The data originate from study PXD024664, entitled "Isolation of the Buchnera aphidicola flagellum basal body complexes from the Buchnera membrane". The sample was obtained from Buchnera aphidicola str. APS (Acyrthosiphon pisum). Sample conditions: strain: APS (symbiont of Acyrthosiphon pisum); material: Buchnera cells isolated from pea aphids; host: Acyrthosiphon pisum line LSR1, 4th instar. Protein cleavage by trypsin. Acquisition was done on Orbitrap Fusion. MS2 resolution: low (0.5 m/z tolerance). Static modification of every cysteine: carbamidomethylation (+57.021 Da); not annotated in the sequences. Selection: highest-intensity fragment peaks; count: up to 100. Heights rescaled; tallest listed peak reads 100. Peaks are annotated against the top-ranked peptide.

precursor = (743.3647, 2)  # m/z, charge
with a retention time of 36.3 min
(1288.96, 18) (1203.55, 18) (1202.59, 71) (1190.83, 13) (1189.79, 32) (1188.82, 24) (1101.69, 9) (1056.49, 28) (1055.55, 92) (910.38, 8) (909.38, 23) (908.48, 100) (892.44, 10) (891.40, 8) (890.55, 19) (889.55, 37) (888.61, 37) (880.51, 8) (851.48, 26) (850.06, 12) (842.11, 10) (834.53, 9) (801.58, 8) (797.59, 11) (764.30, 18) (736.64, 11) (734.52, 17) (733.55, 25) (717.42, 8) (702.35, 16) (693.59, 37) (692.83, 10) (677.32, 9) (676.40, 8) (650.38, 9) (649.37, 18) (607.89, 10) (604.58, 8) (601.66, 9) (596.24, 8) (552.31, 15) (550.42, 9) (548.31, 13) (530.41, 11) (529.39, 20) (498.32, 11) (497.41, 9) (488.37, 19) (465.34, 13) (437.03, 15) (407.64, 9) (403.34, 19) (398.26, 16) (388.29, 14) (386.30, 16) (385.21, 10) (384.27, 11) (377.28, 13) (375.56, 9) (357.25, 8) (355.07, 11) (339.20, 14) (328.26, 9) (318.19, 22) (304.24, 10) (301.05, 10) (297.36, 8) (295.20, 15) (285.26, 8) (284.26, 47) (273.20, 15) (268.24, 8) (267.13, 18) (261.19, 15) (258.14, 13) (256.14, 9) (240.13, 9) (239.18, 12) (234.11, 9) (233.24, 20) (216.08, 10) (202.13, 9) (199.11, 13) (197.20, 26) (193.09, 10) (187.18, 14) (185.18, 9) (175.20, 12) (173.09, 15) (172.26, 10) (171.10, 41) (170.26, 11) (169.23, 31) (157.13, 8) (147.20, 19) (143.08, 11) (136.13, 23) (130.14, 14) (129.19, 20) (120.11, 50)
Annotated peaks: 120.11: imm F | 129.19: y1-H2O | 147.20: y1 | 171.10: b2 | 284.26: b3 | 377.28: y3 | 403.34: a4 | 548.31: y5 | 550.42: a5 | 649.37: y6 | 650.38: y6 isotope | 764.30: y7 | 851.48: y8 | 908.48: y9 | 909.38: y9 isotope | 1055.55: y10 | 1056.49: y10 isotope | 1202.59: y11 | 1203.55: y11 isotope
Candidate: IGIFFGSDTGNTEK (confidence 99%)
Mods: none; Chemical formula: C66H100N16O23; Monoisotopic mass: 1484.7147 Da; Mass error: +0.1 ppm; Bond coverage: 10 of 13; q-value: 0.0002; Protein match: Flavodoxin (fldA, P57385); Location: 4-17; Neutral mass: 1484.715 Da